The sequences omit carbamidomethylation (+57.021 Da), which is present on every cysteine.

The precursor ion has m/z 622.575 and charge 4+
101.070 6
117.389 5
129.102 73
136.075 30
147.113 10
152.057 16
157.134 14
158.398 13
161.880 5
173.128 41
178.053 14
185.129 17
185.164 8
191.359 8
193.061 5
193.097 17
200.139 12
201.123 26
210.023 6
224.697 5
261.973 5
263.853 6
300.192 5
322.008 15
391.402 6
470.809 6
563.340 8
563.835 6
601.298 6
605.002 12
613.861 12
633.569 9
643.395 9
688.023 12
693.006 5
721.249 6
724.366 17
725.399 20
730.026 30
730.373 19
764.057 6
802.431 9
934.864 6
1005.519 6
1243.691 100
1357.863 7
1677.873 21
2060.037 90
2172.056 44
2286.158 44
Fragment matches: 147.113 y1; 563.340 y11(2+); 613.861 y12(2+); 2060.037 y19; 201.123 b2; 300.192 b3; 129.102 y1-H2O; 173.128 a2; 101.070 imm(Q)
Assignment: SLVQGMKNCDQTGGLSGRPLQLK
P(correct): 90%
Molecular formula: C103H179N33O34S2 | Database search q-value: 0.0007 | From protein: Dihydroorotate dehydrogenase (quinone) (pyrD, P0A7E2) | Position in protein: 252-274 | Species: Escherichia coli | Observed mass: 2486.271 Da | Residues the ladder does not order: S1-L2, G5-Q11, G13-L22

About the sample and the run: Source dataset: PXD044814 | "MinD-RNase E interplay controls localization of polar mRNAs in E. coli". The biological material was derived from Escherichia coli. Conditions of this sample: strain: chi1488 (minicell-producing); material: minicells (cell poles); extract: anti-GFP pull-down of MS2-GFP-bound RNA, on-bead tryptic digest. The digesting enzyme was trypsin. Tandem mass spectra were obtained on Q Exactive Plus. Where isotope peaks gave a fragment's charge, it was converted to its singly charged m/z.